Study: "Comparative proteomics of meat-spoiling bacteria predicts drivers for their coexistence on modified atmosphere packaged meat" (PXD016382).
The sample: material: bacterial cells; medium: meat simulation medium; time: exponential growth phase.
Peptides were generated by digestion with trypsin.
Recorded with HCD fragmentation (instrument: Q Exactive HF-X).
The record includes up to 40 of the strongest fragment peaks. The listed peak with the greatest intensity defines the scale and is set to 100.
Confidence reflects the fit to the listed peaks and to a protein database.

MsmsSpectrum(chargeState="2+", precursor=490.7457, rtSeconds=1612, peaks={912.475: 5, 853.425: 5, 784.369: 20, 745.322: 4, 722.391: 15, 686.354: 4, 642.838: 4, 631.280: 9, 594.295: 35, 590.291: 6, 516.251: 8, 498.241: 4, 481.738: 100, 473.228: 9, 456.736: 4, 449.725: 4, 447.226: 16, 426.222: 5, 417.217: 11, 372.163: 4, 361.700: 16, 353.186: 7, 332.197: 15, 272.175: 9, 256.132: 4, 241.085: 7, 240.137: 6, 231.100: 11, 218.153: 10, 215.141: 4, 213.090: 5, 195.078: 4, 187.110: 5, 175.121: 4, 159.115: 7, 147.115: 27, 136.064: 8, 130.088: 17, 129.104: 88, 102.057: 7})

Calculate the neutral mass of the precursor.
979.477 Da = 2 × (m/z − 1.00728).

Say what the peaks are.
481.738 (precursor-H2O^2+); 129.104 (y1-H2O); 594.295 (y5); 147.115 (y1); 130.088 (y1-NH3); 447.226 (y4); 361.700 (y6^2+); 332.197 (y3); 722.391 (y6); 417.217 (y7-H2O^2+); 231.100 (a2); 218.153 (y2); 631.280 (b5-H2O); 516.251 (b4-H2O); 102.057 (a1); 353.186 (y6-NH3^2+); 241.085 (b2-H2O); 426.222 (y7^2+); 745.322 (b6-H2O)

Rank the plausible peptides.
EEKFDNAK
Confidence in the match: 0.99

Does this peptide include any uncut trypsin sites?
Missed cleavages: 1; C-terminal to K3.

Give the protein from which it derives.
CsbD family protein (KII88_07710, A0AB35G0F8, Leuconostoc gelidum), residues 4 to 11; the same sequence is also encoded elsewhere (other genes: 1).